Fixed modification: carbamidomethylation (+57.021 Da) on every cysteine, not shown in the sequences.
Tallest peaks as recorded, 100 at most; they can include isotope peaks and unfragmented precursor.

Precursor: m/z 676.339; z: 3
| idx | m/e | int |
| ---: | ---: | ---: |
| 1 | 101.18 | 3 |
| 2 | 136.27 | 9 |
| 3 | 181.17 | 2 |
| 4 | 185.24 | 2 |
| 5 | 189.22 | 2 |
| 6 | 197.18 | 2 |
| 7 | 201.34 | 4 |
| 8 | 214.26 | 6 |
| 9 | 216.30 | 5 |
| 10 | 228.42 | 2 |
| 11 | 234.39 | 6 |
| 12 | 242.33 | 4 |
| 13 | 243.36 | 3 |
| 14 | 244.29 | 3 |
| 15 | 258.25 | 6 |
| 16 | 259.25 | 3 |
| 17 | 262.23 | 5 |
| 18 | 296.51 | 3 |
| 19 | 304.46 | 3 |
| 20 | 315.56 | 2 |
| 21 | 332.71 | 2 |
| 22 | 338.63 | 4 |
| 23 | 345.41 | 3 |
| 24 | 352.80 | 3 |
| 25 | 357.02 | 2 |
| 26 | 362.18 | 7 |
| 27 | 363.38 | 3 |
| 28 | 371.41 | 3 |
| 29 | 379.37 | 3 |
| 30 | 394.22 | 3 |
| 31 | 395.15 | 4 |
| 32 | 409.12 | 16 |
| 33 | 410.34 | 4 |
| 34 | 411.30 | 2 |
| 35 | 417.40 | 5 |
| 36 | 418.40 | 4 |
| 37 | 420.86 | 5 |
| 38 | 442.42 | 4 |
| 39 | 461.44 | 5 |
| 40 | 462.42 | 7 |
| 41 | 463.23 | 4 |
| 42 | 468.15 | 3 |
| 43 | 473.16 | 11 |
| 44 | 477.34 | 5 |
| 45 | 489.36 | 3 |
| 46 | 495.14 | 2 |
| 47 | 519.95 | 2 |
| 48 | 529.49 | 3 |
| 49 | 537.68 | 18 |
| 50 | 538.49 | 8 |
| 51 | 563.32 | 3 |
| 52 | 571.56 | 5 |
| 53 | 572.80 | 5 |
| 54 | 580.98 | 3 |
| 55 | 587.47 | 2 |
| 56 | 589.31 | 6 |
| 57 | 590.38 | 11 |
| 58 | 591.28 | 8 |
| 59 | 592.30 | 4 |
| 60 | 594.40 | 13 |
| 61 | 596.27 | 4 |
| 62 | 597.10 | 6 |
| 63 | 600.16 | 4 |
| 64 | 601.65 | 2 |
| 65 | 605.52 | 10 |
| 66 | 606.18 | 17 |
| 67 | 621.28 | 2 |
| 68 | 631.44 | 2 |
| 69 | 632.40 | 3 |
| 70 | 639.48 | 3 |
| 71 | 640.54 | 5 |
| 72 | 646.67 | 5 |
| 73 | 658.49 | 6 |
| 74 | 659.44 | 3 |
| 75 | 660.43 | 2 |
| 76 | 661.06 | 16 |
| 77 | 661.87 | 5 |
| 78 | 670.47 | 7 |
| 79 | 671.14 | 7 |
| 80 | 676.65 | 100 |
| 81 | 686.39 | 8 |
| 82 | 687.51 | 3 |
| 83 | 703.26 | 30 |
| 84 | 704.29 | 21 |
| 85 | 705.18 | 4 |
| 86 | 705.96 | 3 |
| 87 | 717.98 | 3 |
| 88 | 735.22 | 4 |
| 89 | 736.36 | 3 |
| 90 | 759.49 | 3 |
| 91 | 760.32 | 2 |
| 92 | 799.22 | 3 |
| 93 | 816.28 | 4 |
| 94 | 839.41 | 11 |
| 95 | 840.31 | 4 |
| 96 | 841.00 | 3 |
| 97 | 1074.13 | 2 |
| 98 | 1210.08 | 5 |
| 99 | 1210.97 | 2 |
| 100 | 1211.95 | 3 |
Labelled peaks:
ion	m/z
b(3)++	185.24
y(6)++	352.80
b(6)++	371.41
y(7)++	409.12
b(7)++	420.86
y(8)++	473.16
b(8)++	477.34
y(9)++	537.68
y(10)++	594.40
b(5)-NH3+	596.27
b(10)++	606.18
parent-H2O+++	670.47
b(14)++	841.00
Sequence: [-17.0265]-QKEM[+15.9949]PKVLEQIEEVDGR (prob. 80%)
Observed mass: 2025.995 Da

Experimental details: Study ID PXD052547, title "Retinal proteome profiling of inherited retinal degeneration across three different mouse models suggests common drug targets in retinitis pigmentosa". Derived from Mus musculus. Conditions of this sample: material: retina; genotype: RhoP23H/WT heterozygous; health: retinitis pigmentosa model (autosomal dominant). Proteins were digested with trypsin. Note that the data were acquired on Orbitrap Fusion Lumos with HCD fragmentation. MS2 resolution: low (0.5 m/z tolerance).